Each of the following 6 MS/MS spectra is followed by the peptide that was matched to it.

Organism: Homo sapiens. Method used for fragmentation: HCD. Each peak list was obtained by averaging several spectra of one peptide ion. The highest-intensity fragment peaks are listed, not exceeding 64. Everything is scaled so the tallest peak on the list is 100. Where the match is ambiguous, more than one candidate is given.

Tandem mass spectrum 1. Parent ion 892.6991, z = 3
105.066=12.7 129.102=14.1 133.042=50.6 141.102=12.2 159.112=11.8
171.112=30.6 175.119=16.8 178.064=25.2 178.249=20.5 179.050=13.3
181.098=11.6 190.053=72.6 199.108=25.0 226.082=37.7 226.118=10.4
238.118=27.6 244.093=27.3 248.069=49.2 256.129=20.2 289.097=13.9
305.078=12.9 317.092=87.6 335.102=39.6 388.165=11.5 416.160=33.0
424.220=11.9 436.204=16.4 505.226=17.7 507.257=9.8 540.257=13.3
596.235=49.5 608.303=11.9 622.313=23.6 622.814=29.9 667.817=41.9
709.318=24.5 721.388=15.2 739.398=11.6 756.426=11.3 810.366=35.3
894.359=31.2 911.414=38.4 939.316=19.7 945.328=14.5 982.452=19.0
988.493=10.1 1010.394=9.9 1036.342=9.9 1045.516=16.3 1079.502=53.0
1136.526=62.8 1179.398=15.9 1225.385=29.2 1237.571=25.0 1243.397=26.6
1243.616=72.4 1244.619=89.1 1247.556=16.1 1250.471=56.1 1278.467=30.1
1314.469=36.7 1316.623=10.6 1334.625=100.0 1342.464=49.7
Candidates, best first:
* [+42.0106]-M[+15.9949]DC[+57.0215]C[+57.0215]ASRGC[+57.0215]SVPTGPATTIC[+57.0215]SSDK, 99%
Ions assigned: 129.102 y1-H2O | 133.042 immonium C(cam) | 190.053 b1 | 226.118 internal-GPA | 238.118 internal-PTG-H2O | 256.129 internal-PTG | 305.078 b2 | 317.092 internal-C[+57.0215]SS-H2O | 335.102 internal-C[+57.0215]SS | 424.220 internal-PTGPA | 436.204 y4 | 540.257 y10++ | 596.235 y5 | 667.817 y13++ | 709.318 y6 | 810.366 y7 | 911.414 y8 | 939.316 b7 | 982.452 y9 | 1079.502 y10 | 1136.526 y11 | 1179.398 b10-CH4SO | 1225.385 b10-H2O | 1237.571 y12 | 1243.397 b10 | 1278.467 b11-CH4SO | 1314.469 a11 | 1316.623 y13-H2O | 1334.625 y13 | 1342.464 b11

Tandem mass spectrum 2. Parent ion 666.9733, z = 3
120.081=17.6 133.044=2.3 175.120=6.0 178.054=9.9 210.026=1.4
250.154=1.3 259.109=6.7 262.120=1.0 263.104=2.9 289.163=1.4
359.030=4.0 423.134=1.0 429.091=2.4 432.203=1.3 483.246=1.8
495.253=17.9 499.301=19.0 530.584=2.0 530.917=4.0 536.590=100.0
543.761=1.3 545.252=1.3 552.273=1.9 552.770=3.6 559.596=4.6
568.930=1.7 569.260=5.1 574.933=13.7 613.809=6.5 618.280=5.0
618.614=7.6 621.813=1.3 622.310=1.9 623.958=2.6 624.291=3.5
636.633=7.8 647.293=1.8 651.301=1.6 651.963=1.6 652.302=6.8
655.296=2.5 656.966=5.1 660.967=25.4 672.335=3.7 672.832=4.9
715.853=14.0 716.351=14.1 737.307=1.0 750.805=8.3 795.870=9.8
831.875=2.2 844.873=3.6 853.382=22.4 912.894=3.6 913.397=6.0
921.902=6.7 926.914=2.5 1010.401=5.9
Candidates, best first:
* C[+57.0215]FTC[+57.0215]STC[+57.0215]RNRLVPGDR, 90%
Ions assigned: 120.081 immonium F | 133.044 a1 | 175.120 y1 | 530.917 y13+++ | 621.813 y10++ | 622.310 y10++ iso1 | 660.967 precursor-H2O+++ | 672.335 y11++ | 672.832 y11++ iso1 | 715.853 y12++ | 716.351 y12++ iso1 | 795.870 y13++ | 912.894 b15++ | 913.397 b15++ iso1

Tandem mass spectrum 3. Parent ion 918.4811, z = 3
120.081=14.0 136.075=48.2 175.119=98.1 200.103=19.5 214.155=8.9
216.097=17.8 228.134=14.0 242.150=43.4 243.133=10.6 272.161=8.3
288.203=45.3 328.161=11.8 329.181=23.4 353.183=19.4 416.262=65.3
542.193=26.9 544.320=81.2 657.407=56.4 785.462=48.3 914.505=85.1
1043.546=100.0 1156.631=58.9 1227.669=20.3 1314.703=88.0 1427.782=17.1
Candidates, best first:
* REEAAVDAQQQKRSIQEELQQLR, 90%
Ions assigned: 175.119 y1 | 200.103 internal-AQ | 214.155 internal-IQ-CO | 242.150 internal-IQ | 243.133 internal-EL | 288.203 y2 | 328.161 internal-AQQ | 329.181 internal-SIQ | 416.262 y3 | 544.320 y4 | 657.407 y5 | 1043.546 y8 | 1156.631 y9

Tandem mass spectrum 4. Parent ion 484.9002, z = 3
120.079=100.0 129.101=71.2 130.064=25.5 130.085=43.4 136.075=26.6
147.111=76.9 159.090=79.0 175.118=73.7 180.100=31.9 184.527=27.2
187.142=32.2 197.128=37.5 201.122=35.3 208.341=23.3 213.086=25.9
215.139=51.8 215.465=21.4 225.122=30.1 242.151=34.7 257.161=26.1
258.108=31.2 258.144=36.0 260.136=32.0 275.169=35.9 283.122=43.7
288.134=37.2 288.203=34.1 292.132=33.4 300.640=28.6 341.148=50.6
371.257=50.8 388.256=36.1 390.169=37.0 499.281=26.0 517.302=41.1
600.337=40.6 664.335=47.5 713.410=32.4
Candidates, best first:
* QETWMLM[+15.9949]ELQK, 95%
Ions assigned: 129.101 y1-H2O | 130.085 y1-NH3 | 147.111 y1 | 159.090 immonium W | 257.161 y2-H2O | 258.108 b2 | 258.144 y2-NH3 | 275.169 y2 | 341.148 b3-H2O | 388.256 y3 | 390.169 internal-LM[+15.9949]E | 499.281 y4-H2O | 517.302 y4 | 600.337 y5-CH4SO | 664.335 y5 | 713.410 y6-CH4SO

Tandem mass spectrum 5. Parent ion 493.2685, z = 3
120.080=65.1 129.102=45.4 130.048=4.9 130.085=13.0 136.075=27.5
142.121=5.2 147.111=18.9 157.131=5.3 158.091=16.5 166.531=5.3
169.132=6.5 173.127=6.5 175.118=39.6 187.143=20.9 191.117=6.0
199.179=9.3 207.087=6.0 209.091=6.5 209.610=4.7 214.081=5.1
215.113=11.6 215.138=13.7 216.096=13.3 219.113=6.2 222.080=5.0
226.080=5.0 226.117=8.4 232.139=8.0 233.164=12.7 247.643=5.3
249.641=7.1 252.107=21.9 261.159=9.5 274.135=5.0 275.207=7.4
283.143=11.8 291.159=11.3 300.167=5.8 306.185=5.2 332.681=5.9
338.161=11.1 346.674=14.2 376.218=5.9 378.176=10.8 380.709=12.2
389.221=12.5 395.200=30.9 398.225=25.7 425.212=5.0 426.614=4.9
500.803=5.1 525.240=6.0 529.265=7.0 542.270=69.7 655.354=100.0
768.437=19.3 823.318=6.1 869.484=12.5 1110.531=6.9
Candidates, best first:
* HNKTQTILFYGR, 99%
Ions assigned: 120.080 immonium F | 136.075 immonium Y | 158.091 y1-NH3 | 175.118 y1 | 187.143 internal-TI-CO | 215.113 y2-NH3 | 215.138 internal-TI | 232.139 y2 | 233.164 internal-LF-CO | 252.107 b2 | 261.159 internal-LF | 346.674 b6-H2O++ | 378.176 y3-NH3 | 395.200 y3 | 525.240 y4-NH3 | 542.270 y4 | 655.354 y5 | 768.437 y6 | 869.484 y7

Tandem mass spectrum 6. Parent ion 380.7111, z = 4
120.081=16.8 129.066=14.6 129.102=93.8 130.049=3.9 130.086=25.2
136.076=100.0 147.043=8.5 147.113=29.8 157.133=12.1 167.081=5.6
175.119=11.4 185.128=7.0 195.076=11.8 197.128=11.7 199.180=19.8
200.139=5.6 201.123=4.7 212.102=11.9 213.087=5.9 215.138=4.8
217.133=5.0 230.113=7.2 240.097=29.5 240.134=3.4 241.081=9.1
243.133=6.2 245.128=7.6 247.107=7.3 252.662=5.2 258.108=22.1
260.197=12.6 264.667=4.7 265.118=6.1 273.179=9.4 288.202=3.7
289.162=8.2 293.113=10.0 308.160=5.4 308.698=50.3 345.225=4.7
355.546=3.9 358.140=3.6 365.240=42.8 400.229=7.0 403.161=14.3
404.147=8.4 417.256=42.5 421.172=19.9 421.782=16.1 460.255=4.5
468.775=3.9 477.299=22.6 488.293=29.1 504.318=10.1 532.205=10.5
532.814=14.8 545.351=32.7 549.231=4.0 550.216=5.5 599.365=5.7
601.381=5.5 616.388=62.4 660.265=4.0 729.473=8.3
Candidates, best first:
* QEYEQLIAKNRK, 99%
Ions assigned: 129.102 y1-H2O | 130.086 y1-NH3 | 136.076 immonium Y | 147.113 y1 | 157.133 internal-IA-CO | 185.128 internal-IA | 200.139 internal-AK | 230.113 a2 | 240.097 b2-H2O | 241.081 b2-NH3 | 258.108 b2 | 264.667 y4-NH3++ | 265.118 internal-EY-CO | 273.179 y4++ | 293.113 internal-EY | 308.698 y5++ | 365.240 y6++ | 400.229 y3-NH3 | 403.161 b3-H2O | 404.147 b3-NH3 | 417.256 y3 | 421.172 b3 | 421.782 y7++ | 477.299 y8-NH3++ | 532.205 b4-H2O | 545.351 y4 | 550.216 b4 | 599.365 y5-NH3 | 616.388 y5 | 660.265 b5-H2O | 729.473 y6